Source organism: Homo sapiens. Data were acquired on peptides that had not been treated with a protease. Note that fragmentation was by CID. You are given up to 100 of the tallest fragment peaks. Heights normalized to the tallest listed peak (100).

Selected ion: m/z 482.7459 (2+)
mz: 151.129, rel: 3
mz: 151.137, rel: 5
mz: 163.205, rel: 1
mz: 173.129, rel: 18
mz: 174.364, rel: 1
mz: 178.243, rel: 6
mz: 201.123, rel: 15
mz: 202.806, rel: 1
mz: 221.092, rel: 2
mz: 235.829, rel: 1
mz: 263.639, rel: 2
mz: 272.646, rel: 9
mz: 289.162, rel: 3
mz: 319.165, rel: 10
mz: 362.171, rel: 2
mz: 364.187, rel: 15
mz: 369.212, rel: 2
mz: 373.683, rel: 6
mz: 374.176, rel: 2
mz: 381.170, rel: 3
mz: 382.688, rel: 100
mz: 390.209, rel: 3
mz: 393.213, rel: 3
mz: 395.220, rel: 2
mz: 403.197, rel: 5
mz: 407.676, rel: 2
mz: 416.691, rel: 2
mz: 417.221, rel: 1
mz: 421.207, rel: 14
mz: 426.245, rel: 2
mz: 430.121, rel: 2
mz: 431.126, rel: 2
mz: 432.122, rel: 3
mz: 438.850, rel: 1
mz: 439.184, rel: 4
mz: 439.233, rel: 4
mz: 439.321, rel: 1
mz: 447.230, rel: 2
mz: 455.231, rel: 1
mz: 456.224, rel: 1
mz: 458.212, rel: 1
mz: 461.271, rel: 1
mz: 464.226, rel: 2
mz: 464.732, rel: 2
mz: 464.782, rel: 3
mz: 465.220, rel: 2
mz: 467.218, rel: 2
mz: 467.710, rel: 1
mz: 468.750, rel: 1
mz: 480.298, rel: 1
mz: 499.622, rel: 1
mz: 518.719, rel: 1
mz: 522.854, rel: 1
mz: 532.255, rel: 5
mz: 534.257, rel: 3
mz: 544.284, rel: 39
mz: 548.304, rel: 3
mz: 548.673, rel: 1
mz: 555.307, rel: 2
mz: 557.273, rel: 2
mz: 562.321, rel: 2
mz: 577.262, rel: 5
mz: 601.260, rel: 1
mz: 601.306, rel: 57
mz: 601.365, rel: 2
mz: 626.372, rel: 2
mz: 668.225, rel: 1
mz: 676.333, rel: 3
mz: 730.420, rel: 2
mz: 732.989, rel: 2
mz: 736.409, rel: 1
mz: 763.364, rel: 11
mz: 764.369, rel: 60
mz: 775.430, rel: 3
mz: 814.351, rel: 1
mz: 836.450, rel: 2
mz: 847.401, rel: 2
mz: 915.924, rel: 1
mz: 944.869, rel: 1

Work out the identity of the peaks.
289.162 -> y2, 390.209 -> y3, 447.230 -> y4, 544.284 -> y5, 272.646 -> y5++, 601.306 -> y6, 764.369 -> y7, 382.688 -> y7++, 439.233 -> y8++, 201.123 -> b2, 364.187 -> b3, 421.207 -> b4, 676.333 -> b7, 263.639 -> y5-H2O++, 373.683 -> y7-H2O++, 374.176 -> y7-NH3++, 403.197 -> b4-H2O, 557.273 -> b6-H2O, 173.129 -> a2, 393.213 -> a4, 221.092 -> int. YG

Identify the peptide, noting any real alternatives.
SLYGPGTNR
Chance of being right: 99%

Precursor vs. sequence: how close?
The deviation from the calculated m/z of 482.7460 is -0.2 ppm.

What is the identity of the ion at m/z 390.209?
You are looking at y3 at m/z 390.209, which corresponds to the last 3 residues (TNR), charge 1+.

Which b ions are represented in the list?
b2, b3, b4 and b7.

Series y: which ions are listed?
y2, y3, y4, y5, y6, y7 and y8.